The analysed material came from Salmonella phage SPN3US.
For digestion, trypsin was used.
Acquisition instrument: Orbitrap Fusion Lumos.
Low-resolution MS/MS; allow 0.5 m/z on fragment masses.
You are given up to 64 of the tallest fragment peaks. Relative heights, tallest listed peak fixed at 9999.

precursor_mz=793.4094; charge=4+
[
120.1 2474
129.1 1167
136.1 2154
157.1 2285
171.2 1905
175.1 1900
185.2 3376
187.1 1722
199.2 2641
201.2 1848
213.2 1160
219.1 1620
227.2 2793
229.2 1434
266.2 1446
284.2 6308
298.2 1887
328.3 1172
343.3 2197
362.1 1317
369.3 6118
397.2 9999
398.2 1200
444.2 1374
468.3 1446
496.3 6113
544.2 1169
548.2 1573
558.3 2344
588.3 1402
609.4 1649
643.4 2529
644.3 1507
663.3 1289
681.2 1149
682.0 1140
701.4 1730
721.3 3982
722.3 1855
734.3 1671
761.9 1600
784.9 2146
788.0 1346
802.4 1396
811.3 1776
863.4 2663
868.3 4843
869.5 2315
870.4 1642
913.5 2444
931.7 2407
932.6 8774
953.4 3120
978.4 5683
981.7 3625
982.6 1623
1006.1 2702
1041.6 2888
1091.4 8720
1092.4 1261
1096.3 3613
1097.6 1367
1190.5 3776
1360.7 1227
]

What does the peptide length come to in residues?
The peptide is 29 residues long.

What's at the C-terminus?
Arginine, i.e. R.

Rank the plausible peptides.
1. DMDVTVKPAAHPVGTTLEVLDLFYNTPAR | 0.99

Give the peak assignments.
120.1 immonium F | 136.1 immonium Y | 157.1 y1-H2O | 175.1 y1 | 219.1 a2 | 343.3 y3 | 362.1 b3 | 444.2 y4 | 544.2 b5-H2O | 558.3 y5 | 721.3 y6 | 722.3 y6 iso1 | 868.3 y7 | 981.7 b19++ or y8

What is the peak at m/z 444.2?
That peak, m/z 444.2, is y4: the last 4 residues (TPAR), charge 1+.

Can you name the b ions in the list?
b3.

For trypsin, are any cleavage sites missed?
Zero missed sites.